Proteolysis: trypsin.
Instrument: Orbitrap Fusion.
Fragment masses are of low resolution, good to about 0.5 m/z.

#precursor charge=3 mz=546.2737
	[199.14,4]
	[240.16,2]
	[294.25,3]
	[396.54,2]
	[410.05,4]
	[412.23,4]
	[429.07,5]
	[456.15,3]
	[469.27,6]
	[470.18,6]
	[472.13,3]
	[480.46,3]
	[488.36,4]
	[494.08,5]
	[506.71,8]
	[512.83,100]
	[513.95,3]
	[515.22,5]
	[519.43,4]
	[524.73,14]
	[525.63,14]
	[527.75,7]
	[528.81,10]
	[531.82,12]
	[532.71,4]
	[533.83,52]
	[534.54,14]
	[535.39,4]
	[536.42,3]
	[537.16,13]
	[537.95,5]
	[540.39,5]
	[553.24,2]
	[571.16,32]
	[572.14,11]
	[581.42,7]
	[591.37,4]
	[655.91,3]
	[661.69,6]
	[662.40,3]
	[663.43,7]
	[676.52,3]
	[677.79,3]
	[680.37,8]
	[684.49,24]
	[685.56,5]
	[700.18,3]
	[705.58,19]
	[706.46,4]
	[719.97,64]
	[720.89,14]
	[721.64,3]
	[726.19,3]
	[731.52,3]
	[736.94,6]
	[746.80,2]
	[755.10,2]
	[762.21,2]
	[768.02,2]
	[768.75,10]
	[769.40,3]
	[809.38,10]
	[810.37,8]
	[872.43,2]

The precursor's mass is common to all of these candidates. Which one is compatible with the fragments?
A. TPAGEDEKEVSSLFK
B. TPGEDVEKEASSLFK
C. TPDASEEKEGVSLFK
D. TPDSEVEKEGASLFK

Candidate A. Matched b and y ion counts: 17 for A, 10 for B, 8 for C and 8 for D.

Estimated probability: 99%
Identified fragments:
b_2: 199.14
y_2: 294.25
b_5: 456.15
y_8(2+): 469.27
y_14(3+): 512.83
y_9-H2O(2+): 524.73
b_10(2+): 528.81
y_9(2+): 533.83
b_6: 571.16
y_5: 581.42
y_10(2+): 591.37
y_11(2+): 655.91
y_6-H2O: 662.40
y_6: 680.37
y_12(2+): 684.49
b_7: 700.18
y_13(2+): 719.97
y_14(2+): 768.75
y_7: 809.38